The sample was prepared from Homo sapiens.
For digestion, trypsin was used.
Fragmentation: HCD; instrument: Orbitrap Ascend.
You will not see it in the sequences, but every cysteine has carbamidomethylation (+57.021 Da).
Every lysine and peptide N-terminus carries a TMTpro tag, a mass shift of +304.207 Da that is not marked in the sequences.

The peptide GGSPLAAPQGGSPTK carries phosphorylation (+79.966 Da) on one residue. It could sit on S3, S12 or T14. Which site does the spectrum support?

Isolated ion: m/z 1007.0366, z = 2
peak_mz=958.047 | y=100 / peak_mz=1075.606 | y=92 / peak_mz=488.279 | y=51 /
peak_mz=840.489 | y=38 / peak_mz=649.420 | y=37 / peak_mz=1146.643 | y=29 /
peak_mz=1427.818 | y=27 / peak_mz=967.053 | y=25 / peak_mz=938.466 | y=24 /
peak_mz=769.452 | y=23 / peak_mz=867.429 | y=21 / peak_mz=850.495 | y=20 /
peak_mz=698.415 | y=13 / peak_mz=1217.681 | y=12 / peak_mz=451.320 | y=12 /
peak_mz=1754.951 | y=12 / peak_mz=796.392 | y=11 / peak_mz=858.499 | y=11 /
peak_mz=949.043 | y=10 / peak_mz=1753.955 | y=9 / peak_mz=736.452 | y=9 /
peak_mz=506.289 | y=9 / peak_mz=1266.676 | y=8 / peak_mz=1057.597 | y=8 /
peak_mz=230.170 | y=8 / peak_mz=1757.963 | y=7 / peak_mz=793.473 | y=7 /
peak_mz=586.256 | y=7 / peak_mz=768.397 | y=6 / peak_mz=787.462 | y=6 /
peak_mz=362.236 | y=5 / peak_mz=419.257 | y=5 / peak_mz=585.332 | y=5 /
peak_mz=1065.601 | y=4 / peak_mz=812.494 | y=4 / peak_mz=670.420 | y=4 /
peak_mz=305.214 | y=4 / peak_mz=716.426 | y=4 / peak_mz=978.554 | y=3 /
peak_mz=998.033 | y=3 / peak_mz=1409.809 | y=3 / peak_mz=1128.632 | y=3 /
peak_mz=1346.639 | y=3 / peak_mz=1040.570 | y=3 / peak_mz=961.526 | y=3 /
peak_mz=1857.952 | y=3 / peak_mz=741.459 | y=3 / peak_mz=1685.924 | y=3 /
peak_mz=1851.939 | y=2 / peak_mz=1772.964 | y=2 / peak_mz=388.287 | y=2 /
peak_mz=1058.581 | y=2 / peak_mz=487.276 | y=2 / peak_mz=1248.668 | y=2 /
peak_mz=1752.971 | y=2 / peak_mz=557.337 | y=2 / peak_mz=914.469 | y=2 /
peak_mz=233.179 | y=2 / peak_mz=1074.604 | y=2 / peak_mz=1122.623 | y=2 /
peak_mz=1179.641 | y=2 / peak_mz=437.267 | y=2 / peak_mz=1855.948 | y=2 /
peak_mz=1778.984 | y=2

Site: S3. Peptide: GGS[Phospho]PLAAPQGGSPTK. Localization to S3 is in line with y8 at 1075.606, y9 at 1146.643 and y12 at 1427.818; localization to S12 is not. The evidence from y3 at 649.420, y8 at 1075.606 and y9 at 1146.643 fits S3 and not T14.

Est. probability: 99%
What each peak is: 451.320 y1, 649.420 y3, 736.452 y4, 793.473 y5, 850.495 y6, 978.554 y7, 1075.606 y8, 1146.643 y9, 1217.681 y10, 1427.818 y12, 362.236 b1, 419.257 b2, 586.256 b3, 796.392 b5, 867.429 b6, 938.466 b7, 961.526 y7-NH3, 1057.597 y8-H2O, 1058.581 y8-NH3, 1128.632 y9-H2O, 1409.809 y12-H2O, 488.279 b3-H3PO4, 585.332 b4-H3PO4, 698.415 b5-H3PO4, 769.452 b6-H3PO4, 840.489 b7-H3PO4, 1065.601 b9-H3PO4, 1122.623 b10-H3PO4, 1179.641 b11-H3PO4, 1266.676 b12-H3PO4, 1346.639 b12-H2O, 768.397 a5, 958.047 precursor-H3PO4(2+), 998.033 precursor-H2O(2+), 305.214 intact tag